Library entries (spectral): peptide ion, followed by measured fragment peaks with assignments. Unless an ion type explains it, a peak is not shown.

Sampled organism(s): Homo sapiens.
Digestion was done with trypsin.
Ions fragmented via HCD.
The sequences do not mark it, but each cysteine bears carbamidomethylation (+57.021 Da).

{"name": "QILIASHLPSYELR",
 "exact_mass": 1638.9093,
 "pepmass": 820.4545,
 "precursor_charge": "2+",
 "peaks": [[175.120,0.125,"y1"],[288.205,0.290,"y2"],[409.223,0.035,"int. IASH"],[507.770,0.031,"y8^2"],[551.290,0.036,"y9^2"],[586.811,0.033,"y10^2"],[587.311,0.035,"y10^2 M+1"],[643.352,0.040,"y11^2"],[667.349,0.040,"y5"],[746.416,0.104,"b7-NH3"],[764.397,1.000,"y6"],[811.950,0.418,"precursor-NH3^2"],[877.481,0.320,"y7"],[1014.543,0.215,"y8"],[1101.578,0.210,"y9"],[1172.608,0.202,"y10"]]}
Probability correct: 90%